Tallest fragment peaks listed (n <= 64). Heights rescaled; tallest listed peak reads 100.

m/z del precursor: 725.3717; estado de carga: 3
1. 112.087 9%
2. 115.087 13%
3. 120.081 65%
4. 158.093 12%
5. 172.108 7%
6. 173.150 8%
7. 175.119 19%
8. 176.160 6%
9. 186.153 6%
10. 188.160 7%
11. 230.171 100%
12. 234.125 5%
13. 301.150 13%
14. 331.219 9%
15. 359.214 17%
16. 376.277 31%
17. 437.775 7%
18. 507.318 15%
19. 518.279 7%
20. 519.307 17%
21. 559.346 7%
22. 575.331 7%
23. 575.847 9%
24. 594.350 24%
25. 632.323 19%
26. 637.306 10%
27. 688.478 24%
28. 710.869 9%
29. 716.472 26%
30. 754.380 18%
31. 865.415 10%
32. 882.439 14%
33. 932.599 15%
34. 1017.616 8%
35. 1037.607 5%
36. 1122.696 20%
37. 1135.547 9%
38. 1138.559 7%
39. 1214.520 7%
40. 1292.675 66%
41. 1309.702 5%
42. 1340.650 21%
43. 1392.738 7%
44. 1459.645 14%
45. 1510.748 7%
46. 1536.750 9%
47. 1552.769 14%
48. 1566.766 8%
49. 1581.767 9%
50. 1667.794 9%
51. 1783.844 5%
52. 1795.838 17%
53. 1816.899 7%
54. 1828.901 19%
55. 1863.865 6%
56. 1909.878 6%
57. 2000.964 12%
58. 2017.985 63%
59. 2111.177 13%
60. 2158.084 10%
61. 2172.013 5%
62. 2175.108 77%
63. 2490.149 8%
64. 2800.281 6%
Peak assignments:
mz,ion
376.277,y1
507.318,y2
594.350,y3
754.380,y4
882.439,y5
1214.520,y8
359.214,b1
716.472,b2
1017.616,b5
1292.675,b7
710.869,b8++
1667.794,b10
865.415,y5-NH3
331.219,a1
688.478,a2
120.081,immonium F
230.171,cleaved tag
Top candidate: [+229.1629]-EK[+229.1629]PFGC[+57.0215]DQC[+57.0215]SMK[+229.1629]
Confidence in the match: 0.99
Modified residues: a TMT 6/10/11-plex tag on the N-terminus, a TMT 6/10/11-plex tag on K2, carbamidomethylation on C6, carbamidomethylation on C9 and a TMT 6/10/11-plex tag on K12 | Elemental formula: C84[13C]12H155N20[15N]3O27S3 | Monoisotopic mass: 2173.0939 Da | Error: -0.3 ppm | Matched intensity: 43% | Backbone bonds with an ion: 9 of 11 | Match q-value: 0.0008 | Observed mass: 2173.093 Da

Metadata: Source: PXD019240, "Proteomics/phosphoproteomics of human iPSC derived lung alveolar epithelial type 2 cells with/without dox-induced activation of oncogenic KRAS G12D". Sample origin: Homo sapiens. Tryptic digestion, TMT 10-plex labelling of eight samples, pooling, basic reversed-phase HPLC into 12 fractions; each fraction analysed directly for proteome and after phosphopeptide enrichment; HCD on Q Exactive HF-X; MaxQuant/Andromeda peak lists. Sample details: strain: iPSC line with NKX2-1 GFP and SFTPC tdTomato reporters; material: iPSC-derived alveolar epithelial type 2 cells; genotype: doxycycline-inducible KRAS G12D in AAVS1; extract: whole proteome; tmt mix: doxycycline vs vehicle. Cleavage enzyme: trypsin. Instrument used: Q Exactive HF-X. Note that fragments of known charge are reported as if singly charged.